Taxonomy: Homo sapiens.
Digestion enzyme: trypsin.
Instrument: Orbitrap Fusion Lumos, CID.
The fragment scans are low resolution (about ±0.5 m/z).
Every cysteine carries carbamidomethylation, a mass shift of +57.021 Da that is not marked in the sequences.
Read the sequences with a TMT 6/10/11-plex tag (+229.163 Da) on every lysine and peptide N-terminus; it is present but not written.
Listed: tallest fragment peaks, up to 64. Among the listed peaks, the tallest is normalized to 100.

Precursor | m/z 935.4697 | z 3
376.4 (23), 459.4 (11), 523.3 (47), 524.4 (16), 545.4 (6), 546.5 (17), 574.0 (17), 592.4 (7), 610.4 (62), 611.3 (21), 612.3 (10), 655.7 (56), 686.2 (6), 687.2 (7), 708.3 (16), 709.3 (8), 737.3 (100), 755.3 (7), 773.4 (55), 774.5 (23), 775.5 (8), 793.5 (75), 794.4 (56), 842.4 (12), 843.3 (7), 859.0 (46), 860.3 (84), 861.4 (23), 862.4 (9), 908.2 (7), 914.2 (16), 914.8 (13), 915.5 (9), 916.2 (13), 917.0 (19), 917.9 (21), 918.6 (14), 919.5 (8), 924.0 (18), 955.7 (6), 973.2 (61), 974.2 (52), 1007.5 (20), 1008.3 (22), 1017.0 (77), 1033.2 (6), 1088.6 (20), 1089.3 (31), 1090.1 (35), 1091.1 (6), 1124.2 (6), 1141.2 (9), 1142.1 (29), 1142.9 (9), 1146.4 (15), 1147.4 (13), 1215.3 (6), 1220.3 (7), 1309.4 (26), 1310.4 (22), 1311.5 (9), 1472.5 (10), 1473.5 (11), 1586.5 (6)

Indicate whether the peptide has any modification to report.
Yes, as follows: oxidation on M18.

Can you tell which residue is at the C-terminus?
Lysine (K)

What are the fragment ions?
376.4 = y1 +K; 523.3 = y2 +M(ox); 610.4 = y3 +S; 773.4 = y4 +Y; 860.3 = y5 +S; 1088.6 = y7 +DL; 545.4 = b3 +AED; 708.3 = b4 +Y; 918.6 = b6 +PI; 1146.4 = b8 +DL; 574.0 = b8^2; 655.7 = b9^2 +Y; 737.3 = b10^2 +Y; 793.5 = b11^2 +L; 859.0 = b12^2 +M; 973.2 = b14^2 +DL; 1215.3 = b18^2; 592.4 = y3-18; 755.3 = y4-18; 842.4 = y5-18; 1007.5 = b15-18^2; 1089.3 = b16-18^2; 524.4 = y2 13C; 611.3 = y3 13C; 709.3 = b4 13C; 774.5 = y4 13C; 861.4 = y5 13C; 919.5 = b6 13C; 1147.4 = b8 13C

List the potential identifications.
AEDYPIDLYYLMDLSYSM(ox)K
Match confidence: confident
Also possible: none

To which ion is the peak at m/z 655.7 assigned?
Ion b9^2 is the peak at m/z 655.7: the first 9 residues (AEDYPIDLY), charge 2+.

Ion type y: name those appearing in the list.
y1, y2, y3, y4, y5 and y7.

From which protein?
Integrin beta-1 (ITGB1, P05556), residues 138 to 156.